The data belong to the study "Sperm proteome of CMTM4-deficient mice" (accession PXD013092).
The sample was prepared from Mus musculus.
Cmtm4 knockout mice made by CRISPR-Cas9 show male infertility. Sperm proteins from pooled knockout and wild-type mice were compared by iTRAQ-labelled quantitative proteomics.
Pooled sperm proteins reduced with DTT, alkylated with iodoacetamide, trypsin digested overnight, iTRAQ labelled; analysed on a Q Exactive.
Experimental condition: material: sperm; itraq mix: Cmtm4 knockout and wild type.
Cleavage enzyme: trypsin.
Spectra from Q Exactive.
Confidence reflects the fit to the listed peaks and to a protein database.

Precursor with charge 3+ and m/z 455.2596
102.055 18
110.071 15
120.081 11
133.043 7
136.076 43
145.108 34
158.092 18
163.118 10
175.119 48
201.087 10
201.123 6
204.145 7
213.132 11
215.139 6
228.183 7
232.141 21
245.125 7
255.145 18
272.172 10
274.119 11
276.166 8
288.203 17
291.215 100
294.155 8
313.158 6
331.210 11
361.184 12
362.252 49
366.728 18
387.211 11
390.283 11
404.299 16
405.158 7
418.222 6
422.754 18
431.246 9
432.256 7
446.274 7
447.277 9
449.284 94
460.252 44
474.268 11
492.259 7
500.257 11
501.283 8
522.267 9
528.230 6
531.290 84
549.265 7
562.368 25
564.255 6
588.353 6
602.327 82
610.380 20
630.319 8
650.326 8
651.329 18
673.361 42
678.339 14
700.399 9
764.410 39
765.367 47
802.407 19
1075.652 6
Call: [iTRAQ4plex]-SVEAAAELSAK[iTRAQ4plex], 99%
Mods: an iTRAQ 4-plex tag on the N-terminus and an iTRAQ 4-plex tag on K11
Molecular formula: C53[13C]6H102N14[15N]2O20
Monoisotopic mass: 1362.7598 Da
Error: -2.1 ppm
From protein: Parathymosin (Ptms, Q9D0J8)
Protein positions: 5-15
Species: Mus musculus
Residues the ladder does not order: none
Identified fragments: 102.055 is immonium E | 145.108 is cleaved tag | 201.087 is int EA | 201.123 is int LS | 204.145 is a1+ | 232.141 is b1+ | 291.215 is y1+ | 331.210 is b2+ | 362.252 is y2+ | 432.256 is a3+ | 449.284 is y3+ | 460.252 is b3+ | 531.290 is b4+ | 562.368 is y4+ | 602.327 is b5+ | 673.361 is b6+ | 802.407 is b7+